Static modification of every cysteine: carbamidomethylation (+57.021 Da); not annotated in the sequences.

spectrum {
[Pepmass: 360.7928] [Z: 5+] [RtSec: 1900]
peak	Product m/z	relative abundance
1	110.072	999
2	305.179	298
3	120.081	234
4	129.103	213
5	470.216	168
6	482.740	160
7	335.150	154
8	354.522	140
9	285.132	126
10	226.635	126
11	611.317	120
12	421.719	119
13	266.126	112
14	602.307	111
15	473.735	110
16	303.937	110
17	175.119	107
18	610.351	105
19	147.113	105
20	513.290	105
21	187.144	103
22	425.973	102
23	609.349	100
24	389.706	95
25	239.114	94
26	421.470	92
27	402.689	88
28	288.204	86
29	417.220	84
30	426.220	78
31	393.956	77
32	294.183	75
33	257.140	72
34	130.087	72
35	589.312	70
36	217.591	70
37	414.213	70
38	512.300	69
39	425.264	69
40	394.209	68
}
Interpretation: VGAHTLGTVHTHSAHFK
Estimated confidence: 0.90
Other possibilities: none
Precursor error: +2.7 ppm
Intensity explained: 48%
Bonds covered: 6 of 16
Observed mass: 1798.928 Da
Peak identities: immonium H (110.072); immonium F (120.081); a2 (129.103); y1-NH3 (130.087); y1 (147.113); int HT (239.114); int GAH (266.126); y2 (294.183); y7^2 (414.213); y8-H2O^2 (473.735); y8^2 (482.740); y5 (589.312); y11-H2O^2 (602.307); y11^2 (611.317)
Probable second peptide in the scan: HFNAPSHIR [z=3] - y1 (175.119); y2 (288.204); y3 (425.264); b4 (470.216); y4 (512.300); y5 (609.349)

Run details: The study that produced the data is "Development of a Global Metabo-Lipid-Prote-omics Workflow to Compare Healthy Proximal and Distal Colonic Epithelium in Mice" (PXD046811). Sample origin: Mus musculus. Sample details: genotype: wild type; health: healthy. Digestion enzyme: trypsin. Precursors were fragmented using HCD; instrument: Q Exactive HF-X.